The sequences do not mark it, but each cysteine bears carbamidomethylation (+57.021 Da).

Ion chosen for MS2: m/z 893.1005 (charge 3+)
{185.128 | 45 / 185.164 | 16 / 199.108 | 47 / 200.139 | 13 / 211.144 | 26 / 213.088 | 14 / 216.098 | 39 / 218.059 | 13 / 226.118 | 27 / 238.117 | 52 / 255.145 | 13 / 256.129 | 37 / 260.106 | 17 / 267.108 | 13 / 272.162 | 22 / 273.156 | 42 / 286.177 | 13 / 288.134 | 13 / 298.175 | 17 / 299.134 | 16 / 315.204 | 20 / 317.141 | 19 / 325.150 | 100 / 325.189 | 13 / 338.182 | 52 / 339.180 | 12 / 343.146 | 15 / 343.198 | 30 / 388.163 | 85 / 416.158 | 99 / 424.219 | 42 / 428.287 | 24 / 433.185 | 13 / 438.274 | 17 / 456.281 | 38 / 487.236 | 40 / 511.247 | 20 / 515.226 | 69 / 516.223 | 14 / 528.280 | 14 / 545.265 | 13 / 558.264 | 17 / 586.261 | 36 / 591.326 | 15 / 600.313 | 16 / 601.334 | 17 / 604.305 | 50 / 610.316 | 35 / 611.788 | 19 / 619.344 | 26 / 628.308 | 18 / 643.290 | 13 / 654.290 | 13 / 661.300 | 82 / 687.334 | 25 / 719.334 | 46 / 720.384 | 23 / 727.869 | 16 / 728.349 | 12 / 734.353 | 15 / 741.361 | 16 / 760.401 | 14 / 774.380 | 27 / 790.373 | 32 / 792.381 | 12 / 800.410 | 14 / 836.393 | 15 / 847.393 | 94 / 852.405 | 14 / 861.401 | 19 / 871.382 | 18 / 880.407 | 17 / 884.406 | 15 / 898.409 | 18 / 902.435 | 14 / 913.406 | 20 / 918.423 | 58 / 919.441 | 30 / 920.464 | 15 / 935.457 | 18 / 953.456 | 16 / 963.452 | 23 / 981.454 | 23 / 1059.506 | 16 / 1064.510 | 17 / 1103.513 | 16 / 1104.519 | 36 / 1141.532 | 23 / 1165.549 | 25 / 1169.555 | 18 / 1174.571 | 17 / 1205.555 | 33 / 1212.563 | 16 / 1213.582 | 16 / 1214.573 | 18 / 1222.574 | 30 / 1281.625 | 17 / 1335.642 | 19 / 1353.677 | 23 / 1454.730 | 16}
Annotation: 661.30 [y7], 774.38 [y8 +I], 185.13 [b2 +LA], 286.18 [b3 +T], 343.20 [b4 +G], 456.28 [b5 +L], 619.34 [b6 +Y], 720.38 [b7 +T], 880.41 [b8 +C], 981.45 [b9 +T], 1353.68 [b13], 1454.73 [b14 +T], 388.16 [y4-H2O], 643.29 [y7-H2O], 1205.56 [y12-H2O], 325.19 [b4-H2O], 438.27 [b5-H2O], 601.33 [b6-H2O], 963.45 [b9-H2O], 1064.51 [b10-H2O], 1165.55 [b11-H2O], 1222.57 [b12-H2O], 1335.64 [b13-H2O], 315.20 [a4], 428.29 [a5], 238.12 [int(PTG-H2O)], 256.13 [int(PTG)], 272.16 [int(TGL)], 416.16 [int(PTGC)], 515.23 [int(PTGCV)], 586.26 [int(PTGCVA)]
Sequences that fit:
1. LATGLYTCTTTGITNTSFIPTGCVAG [probable]
Mods: only the fixed ones
Molecular formula: C115H185N29O40S2
Monoisotopic mass: 2676.2775 Da
Error: +0.8 ppm
Matched intensity: 38%
Backbone bonds with an ion: 12 of 25
Species: Cupriavidus metallidurans
Observed mass: 2676.280 Da

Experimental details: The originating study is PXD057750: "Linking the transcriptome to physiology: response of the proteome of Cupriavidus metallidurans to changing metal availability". Species sampled: Cupriavidus metallidurans CH34. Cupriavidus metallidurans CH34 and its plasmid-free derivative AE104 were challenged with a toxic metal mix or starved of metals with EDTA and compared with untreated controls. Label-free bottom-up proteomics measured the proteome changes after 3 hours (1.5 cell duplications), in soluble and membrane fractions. Conditions of this sample: medium: Tris-buffered mineral salt medium with sodium gluconate. The protease here was trypsin. How were the spectra acquired? On Orbitrap Exploris 480, using HCD.